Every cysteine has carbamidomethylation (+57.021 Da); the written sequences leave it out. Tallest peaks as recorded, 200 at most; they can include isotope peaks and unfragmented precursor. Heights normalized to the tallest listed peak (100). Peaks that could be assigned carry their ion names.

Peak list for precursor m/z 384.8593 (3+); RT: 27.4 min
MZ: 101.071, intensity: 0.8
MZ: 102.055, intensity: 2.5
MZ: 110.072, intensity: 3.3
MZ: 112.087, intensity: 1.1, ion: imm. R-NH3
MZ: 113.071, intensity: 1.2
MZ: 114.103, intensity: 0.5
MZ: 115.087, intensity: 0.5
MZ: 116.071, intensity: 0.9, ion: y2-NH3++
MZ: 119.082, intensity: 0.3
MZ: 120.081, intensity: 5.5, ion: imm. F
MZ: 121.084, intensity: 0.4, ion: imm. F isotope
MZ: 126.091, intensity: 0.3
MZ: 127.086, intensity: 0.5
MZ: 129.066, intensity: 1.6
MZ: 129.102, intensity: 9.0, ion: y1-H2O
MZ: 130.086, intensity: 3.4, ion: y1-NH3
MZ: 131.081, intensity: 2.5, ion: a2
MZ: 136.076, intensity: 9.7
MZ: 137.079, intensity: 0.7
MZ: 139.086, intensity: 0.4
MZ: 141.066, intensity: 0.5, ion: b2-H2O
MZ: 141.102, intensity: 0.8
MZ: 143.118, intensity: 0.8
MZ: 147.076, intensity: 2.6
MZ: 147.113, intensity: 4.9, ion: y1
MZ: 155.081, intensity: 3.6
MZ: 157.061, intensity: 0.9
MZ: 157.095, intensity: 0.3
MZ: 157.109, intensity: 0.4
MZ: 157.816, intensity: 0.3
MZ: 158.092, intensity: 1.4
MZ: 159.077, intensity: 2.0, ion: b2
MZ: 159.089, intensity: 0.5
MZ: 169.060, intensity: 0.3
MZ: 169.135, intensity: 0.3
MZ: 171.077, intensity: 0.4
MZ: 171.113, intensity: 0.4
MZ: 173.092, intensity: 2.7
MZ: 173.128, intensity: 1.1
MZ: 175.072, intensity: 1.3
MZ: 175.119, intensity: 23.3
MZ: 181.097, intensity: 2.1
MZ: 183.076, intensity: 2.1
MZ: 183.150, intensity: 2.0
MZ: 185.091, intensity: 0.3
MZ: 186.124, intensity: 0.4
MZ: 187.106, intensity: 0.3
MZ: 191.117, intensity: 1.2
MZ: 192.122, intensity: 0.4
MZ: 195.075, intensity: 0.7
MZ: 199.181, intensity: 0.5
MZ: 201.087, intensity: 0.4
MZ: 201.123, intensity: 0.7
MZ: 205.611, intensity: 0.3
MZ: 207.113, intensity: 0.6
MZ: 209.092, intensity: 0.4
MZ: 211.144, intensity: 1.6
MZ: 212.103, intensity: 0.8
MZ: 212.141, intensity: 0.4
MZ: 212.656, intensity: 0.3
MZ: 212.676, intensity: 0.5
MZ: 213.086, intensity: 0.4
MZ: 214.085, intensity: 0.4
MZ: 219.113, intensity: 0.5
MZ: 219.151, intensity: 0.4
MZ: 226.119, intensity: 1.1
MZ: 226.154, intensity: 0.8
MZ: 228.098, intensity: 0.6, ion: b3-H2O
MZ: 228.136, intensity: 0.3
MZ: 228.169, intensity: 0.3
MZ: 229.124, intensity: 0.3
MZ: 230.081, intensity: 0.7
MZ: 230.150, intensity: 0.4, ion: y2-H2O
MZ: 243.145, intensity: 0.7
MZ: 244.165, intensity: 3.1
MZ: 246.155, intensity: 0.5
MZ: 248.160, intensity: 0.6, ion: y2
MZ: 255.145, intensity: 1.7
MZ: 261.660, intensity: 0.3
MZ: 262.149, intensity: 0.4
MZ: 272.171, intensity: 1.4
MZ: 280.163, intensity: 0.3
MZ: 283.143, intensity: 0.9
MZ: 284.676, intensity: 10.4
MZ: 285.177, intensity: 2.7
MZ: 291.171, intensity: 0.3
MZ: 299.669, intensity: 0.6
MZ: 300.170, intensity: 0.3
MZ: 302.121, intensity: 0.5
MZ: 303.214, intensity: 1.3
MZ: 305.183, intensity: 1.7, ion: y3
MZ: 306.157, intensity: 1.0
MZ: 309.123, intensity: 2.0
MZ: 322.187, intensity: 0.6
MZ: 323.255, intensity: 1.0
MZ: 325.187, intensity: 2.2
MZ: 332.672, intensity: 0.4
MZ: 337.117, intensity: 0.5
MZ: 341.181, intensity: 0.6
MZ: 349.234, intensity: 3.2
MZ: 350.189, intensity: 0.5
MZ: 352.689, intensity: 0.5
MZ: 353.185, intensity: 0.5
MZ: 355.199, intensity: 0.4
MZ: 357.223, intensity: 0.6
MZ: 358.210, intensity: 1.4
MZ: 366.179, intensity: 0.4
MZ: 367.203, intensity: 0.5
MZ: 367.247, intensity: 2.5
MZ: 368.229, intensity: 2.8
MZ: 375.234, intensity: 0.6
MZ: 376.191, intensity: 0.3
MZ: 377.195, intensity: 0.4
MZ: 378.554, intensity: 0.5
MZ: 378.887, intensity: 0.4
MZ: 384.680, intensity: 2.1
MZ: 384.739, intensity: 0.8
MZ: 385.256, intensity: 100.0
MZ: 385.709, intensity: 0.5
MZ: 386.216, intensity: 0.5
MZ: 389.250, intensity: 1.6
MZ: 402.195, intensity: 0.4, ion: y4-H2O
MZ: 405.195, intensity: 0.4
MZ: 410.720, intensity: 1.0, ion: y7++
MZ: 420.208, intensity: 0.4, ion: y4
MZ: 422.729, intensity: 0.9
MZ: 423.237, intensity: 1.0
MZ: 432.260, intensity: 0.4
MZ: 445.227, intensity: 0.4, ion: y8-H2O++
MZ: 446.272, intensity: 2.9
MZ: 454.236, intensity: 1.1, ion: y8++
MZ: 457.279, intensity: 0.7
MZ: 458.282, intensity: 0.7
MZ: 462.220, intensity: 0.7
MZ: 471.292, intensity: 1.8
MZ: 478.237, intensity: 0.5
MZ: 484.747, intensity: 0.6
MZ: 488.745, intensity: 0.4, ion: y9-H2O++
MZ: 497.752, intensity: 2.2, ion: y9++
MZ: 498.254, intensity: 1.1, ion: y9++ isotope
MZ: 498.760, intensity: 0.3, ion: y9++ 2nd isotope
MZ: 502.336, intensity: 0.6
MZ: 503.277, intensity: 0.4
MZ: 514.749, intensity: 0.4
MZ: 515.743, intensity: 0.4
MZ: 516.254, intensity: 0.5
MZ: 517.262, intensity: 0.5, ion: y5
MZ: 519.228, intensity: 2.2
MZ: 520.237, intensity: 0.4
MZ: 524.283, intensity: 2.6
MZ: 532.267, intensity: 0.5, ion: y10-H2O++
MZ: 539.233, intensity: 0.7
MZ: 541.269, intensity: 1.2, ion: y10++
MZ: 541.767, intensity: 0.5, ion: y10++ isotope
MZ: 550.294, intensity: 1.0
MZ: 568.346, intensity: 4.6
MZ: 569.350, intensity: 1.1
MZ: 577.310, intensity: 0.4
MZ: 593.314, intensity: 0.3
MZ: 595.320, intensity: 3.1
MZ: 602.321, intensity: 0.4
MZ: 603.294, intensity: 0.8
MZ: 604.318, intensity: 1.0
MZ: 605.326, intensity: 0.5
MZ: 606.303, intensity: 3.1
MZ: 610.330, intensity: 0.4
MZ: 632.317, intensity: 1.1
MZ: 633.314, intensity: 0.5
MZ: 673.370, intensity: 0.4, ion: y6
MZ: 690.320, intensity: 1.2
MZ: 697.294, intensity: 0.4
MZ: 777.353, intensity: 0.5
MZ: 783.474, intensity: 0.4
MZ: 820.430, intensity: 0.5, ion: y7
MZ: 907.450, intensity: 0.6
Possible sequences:
1. ASSSFRPN[Deamidated]GTK (prob. 95%)
Modified residues: deamidation on N8
Molecular formula: C48H77N15O18
Calculated monoisotopic mass: 1151.5571 Da
Mass error: -0.9 ppm
Intensity explained: 14%
Backbone bonds with an ion: 10 of 10
Observed mass: 1151.556 Da
Order taken from the database: none

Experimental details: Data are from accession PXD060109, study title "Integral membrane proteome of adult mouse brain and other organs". The sample under study is from Mus musculus. Experimental condition: genotype: wild type; material: spleen; extract: integral membrane fraction (carbonate-extracted); time: adult. Proteins were subjected to digestion with trypsin.